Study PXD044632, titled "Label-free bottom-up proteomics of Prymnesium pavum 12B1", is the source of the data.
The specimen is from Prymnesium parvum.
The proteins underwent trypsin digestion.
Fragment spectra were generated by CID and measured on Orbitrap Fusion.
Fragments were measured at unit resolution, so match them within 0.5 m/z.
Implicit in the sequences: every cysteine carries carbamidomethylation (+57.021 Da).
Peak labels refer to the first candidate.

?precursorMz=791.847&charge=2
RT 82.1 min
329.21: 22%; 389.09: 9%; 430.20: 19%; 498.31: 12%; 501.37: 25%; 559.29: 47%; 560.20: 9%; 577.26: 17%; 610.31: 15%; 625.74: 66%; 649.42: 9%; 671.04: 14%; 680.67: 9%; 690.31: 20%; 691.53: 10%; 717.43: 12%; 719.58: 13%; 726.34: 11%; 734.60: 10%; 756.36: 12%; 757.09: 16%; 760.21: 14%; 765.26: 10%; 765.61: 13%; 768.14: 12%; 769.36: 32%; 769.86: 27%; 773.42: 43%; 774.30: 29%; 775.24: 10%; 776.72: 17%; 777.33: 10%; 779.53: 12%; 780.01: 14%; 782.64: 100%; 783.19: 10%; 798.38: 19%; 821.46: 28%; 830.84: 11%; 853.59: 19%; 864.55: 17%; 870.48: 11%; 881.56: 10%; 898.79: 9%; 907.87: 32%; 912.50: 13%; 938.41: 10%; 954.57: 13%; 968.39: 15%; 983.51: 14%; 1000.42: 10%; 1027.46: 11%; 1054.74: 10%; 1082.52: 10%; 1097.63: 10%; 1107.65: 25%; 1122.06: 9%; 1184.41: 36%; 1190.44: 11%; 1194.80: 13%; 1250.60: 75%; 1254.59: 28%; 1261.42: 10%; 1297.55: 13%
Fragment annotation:
782.64,parent-H2O²⁺
1250.60,y11
625.74,y11²⁺
559.29,y5-H2O
430.20,b4
577.26,y5 or y10²⁺
864.55,y8
1190.44,b11
1261.42,b12
560.20,y5-H2O M+1
Possible peptides:
1. FGQPCEDGDLAAFR (fairly high)
Modified residues: only the fixed ones; Cleavages seen: 5 of 13; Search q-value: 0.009; Source protein: Diaminopelargonic acid synthase (AB1Y20_020517, A0AB34JX53); Protein positions: 465-478; Species: Prymnesium parvum